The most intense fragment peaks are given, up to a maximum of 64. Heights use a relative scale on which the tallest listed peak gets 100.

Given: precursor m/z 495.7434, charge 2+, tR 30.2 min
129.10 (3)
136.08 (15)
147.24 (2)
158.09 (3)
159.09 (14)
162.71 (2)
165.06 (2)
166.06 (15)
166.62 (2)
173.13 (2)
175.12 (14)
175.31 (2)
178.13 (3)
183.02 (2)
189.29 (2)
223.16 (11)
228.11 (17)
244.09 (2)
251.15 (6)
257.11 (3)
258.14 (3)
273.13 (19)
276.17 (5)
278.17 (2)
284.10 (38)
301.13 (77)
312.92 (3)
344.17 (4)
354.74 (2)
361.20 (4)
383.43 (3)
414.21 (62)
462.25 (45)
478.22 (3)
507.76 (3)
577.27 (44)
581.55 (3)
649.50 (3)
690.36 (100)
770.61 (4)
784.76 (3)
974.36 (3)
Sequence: YHIDTWR
ID confidence: almost certain, 99%
Chemical formula: C46H63N13O12 | Calculated mass: 989.4719 Da | Precursor error: +0.3 ppm | Intensity explained: 75% | Cleavages seen: 5 of 6 | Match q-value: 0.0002 | Source protein: Dissimilatory-type sulfite reductase subunit beta (THSYN_22540, A0A2K8UED0) | Location: 336-342 | Residues whose order the peaks leave open: Y1-H2
Marked peaks: 136.08: imm(Y), 158.09: y1-NH3+, 159.09: imm(W), 175.12: y1+, 223.16: int(HI-CO), 251.15: int(HI), 273.13: a2+, 301.13: b2+, 344.17: y2-NH3+, 361.20: y2+, 414.21: b3+, 462.25: y3+, 577.27: y4+, 690.36: y5+

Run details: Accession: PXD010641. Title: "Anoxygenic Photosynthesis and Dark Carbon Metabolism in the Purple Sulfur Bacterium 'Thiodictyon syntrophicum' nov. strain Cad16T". Sample from Candidatus Thiodictyon syntrophicum str. Cad16. Sample details: strain: Cad16T; genome: GCA_002813775.1; material: cells from in situ dialysis bag culture; medium: autotrophic Pfennig's medium II; setting: Lake Cadagno chemocline, in situ. Proteolysis: trypsin. Fragmentation was carried out by HCD, with Q Exactive as the instrument.